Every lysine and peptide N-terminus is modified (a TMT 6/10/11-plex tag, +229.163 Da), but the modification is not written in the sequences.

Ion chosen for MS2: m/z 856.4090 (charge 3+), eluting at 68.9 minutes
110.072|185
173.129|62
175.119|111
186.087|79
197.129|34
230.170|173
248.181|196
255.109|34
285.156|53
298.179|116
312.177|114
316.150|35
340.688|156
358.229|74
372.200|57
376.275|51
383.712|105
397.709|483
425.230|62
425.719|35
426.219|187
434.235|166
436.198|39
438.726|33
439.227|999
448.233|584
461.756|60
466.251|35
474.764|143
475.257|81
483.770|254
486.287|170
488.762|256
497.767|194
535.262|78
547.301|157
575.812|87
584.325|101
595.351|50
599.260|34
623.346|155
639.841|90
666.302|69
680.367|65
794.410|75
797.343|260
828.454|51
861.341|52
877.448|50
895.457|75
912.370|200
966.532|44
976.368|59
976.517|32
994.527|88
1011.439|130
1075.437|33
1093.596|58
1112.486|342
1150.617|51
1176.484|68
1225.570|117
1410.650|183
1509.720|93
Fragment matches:
  175.119 y1
  436.198 y4
  599.260 y5
  861.341 y7
  976.368 y8
  1075.437 y9
  1176.484 y10
  358.229 b1
  486.287 b2
  623.346 b3
  312.177 b3++
  680.367 b4
  340.688 b4++
  794.410 b5
  397.709 b5++
  895.457 b6
  448.233 b6++
  994.527 b7
  497.767 b7++
  1093.596 b8
  547.301 b8++
  1150.617 b9
  575.812 b9++
  639.841 b10++
  372.200 y4-CH4SO
  535.262 y5-CH4SO
  666.302 y6-CH4SO
  797.343 y7-CH4SO
  912.370 y8-CH4SO
  1011.439 y9-CH4SO
  1112.486 y10-CH4SO
  1225.570 y11-CH4SO
  1410.650 y13-CH4SO
  1509.720 y14-CH4SO
  877.448 b6-H2O
  439.227 b6-H2O++
  976.517 b7-H2O
  488.762 b7-H2O++
  595.351 a3
  966.532 a7
  186.087 int(GQ)
  285.156 int(VGQ)
  316.150 int(TVD)
  110.072 immonium H
  230.170 whole tag
Best hit: QQHGNTVVGQITVDMMYGGM[Oxidation]R (confidence 0.95)
Mods: oxidation on M20
Calculated monoisotopic mass: 2566.2293 Da
Precursor error: -9.4 ppm
Explained intensity: 78%
Bond coverage: 17 of 20
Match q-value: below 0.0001
Species: Equus caballus
Precursor neutral mass: 2566.205 Da
Order not shown by the fragments: G18-M20

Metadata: Origin (species): Equus caballus. The sample: strain: Warmblood; material: gluteus medius muscle; mixed groups: myofibrillar myopathy and control horses in one TMT10 set; extract: RIPA buffer protein extract, tryptic peptides. Digestion enzyme: trypsin. Data acquired on Q Exactive HF.